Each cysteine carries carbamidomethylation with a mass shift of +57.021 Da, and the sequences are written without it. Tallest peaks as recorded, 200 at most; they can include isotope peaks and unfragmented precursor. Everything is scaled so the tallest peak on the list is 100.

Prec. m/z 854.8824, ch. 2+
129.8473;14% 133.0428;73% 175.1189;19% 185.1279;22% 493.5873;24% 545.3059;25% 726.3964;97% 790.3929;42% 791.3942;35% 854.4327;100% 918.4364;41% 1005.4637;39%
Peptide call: LACSGSQSPEM(ox)GQNVK, 0.90
Modified residues: oxidation on M11 | Theoretical neutral mass: 1707.7556 Da | Intensity explained: 57% | Bonds covered: 4 of 15 | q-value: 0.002 | From protein: Transcription initiation factor TFIID subunit 4B (TAF4B, Q92750) | Protein positions: 272-287 | Taxon: Homo sapiens | Precursor neutral mass: 1707.750 Da | Order not fixed by the main ion series: L1-A2, C3-Q7, P9-M11, G12-K16
Marked peaks: y5 545.31 | y8 918.44 | y9 1005.46 | b2 185.13 | y8-CH4SO 854.43 | imm C(cam) 133.04

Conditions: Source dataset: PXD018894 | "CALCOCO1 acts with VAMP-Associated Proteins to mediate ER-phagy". The sample analysed here came from Homo sapiens. Sample details: strain: Flp-In T-REx HEK293; material: cell lysate; genotype: stable expression of EGFP-CALCOCO1; treatment: bait: EGFP-CALCOCO1; extract: GFP immunoprecipitate. The peptides result from digestion with trypsin. Instrument: Q Exactive; fragmentation: HCD.